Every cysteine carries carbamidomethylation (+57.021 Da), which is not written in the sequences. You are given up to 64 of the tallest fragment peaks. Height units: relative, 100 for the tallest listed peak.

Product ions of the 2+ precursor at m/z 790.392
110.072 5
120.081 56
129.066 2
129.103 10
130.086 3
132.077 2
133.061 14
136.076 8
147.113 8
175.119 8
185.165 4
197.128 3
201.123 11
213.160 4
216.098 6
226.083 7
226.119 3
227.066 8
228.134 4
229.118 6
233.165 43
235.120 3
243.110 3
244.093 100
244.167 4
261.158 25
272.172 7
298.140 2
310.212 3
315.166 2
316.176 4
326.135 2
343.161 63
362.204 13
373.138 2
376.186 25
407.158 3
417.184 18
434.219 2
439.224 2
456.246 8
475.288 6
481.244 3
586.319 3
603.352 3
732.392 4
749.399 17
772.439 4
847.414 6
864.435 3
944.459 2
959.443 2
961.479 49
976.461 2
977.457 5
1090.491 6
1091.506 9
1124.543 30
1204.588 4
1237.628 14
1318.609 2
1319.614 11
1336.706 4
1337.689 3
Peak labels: 175.12 y1 | 434.22 y3 | 749.40 y6 | 961.48 y8 | 481.24 y8++ | 1124.54 y9 | 1237.63 y10 | 1336.71 y11 | 244.09 b2 | 343.16 b3 | 456.25 b4 | 944.46 y8-NH3 | 226.08 b2-H2O | 227.07 b2-NH3 | 326.14 b3-NH3 | 439.22 b4-NH3 | 216.10 a2 | 315.17 a3 | 185.17 internal-VI-CO | 213.16 internal-VI | 228.13 internal-QV | 136.08 Y immonium
Best match: DQVIYPDTTIQMR
Certainty: 99%
PTMs: none
Formula: C68H110N18O23S
Monoisotopic mass: 1578.7712 Da
Bond coverage: 7 of 12
Source protein: ABC transporter domain-containing protein (pmp-4, O45730)
Residues: 549-561
Order taken from the database: D1-Q2, P6-D7, T8-I10, Q11-M12
Probably mixed in: FLDLNEDEQLTNK, charge 2, m/z 789.89; its peaks: 147.11 y1 | 261.16 b2 | 362.20 y3 | 376.19 b3 | 475.29 y4 | 603.35 y5 | 732.39 y6 | 847.41 y7 | 976.46 y8 | 1318.61 y11

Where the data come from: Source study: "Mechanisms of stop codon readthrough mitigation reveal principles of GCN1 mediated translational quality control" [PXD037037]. The study's record names Caenorhabditis elegans and Homo sapiens. Proteins were proteolysed with trypsin. Which instrument and fragmentation? Q Exactive HF and HCD.